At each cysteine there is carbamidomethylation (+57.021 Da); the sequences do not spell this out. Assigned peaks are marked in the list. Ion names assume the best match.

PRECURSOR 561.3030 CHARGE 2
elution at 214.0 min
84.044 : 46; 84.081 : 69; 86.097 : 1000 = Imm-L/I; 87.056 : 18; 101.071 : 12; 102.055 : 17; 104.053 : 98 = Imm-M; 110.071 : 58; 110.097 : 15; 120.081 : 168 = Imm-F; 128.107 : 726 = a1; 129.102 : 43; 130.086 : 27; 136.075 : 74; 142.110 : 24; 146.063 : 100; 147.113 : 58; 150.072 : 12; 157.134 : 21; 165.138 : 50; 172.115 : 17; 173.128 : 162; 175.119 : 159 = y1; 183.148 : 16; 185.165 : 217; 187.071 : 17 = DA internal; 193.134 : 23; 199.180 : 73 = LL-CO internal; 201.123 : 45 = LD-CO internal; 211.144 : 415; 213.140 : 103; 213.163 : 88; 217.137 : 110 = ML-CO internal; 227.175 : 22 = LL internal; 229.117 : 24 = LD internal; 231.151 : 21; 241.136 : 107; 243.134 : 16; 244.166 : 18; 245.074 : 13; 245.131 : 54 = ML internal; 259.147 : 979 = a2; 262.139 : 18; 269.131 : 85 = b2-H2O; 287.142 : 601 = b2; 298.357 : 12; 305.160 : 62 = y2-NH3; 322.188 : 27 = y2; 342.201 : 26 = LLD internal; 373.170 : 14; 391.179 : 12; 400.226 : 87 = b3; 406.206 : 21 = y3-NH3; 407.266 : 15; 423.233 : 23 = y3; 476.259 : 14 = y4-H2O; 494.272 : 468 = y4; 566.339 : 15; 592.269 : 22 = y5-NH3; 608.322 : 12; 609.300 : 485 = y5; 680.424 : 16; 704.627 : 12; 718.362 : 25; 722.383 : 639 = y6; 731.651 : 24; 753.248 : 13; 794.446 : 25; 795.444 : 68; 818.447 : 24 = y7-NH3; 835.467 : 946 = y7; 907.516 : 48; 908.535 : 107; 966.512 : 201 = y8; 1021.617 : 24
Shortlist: {"[+42.0106]-LMLLDATFR": "99%"}
Molecular formula: C51H84N12O14S
Protein match: Neutral cholesterol ester hydrolase 1 (NCEH1, Q6PIU2)
Protein's organism: Homo sapiens
Observed mass: 1120.591 Da
Order not shown by the fragments: none

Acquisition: The sample was prepared from Homo sapiens. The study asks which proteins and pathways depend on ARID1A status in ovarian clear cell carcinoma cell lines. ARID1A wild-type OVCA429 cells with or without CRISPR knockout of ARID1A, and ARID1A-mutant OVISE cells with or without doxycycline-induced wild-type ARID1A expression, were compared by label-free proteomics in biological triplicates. Sample details: strain: OVISE; material: cultured cells; genotype: ARID1A mutant with tet-inducible wild-type ARID1A; treatment: vehicle (DMSO); time: 96 h; medium: RPMI 1640 with 10% fetal calf serum. Digestion: trypsin. Fragmentation | HCD.